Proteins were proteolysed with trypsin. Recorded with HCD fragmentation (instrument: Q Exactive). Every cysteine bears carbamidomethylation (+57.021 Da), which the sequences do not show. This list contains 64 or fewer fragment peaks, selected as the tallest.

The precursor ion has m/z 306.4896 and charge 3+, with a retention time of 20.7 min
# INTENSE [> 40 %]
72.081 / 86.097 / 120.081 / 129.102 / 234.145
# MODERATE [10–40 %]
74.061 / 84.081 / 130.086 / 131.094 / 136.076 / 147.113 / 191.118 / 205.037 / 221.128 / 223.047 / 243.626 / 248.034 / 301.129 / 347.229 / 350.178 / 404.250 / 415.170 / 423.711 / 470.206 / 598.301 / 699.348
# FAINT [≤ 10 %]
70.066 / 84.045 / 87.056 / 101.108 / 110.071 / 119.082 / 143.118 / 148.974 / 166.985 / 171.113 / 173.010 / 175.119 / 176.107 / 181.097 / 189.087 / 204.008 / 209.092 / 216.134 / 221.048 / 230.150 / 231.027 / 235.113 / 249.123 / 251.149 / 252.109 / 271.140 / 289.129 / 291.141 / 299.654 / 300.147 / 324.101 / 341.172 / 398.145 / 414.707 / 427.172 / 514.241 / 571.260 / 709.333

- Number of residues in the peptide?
  Peptide length = 7 residues.

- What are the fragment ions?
  147.113 y1; 74.061 y1^2+; 470.206 y3; 598.301 y4; 299.654 y4^2+; 699.348 y5; 350.178 y5^2+; 423.711 y6^2+; 129.102 y1-18; 130.086 y1-17; 291.141 y4-17^2+; 341.172 y5-18^2+; 414.707 y6-18^2+; 191.118 a2; 84.081 imm K-17; 101.108 imm K; 120.081 imm F; 136.076 imm Y

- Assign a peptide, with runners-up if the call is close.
  AFTKYCK (prob. 99%)

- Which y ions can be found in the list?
  y1, y3, y4, y5 and y6.

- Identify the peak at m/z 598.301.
  For m/z 598.301, the assignment is y4: the last 4 residues (KYCK), charge 1+.

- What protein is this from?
  Large ribosomal subunit protein uL3 (RPL3, P39023), residues 129 to 135.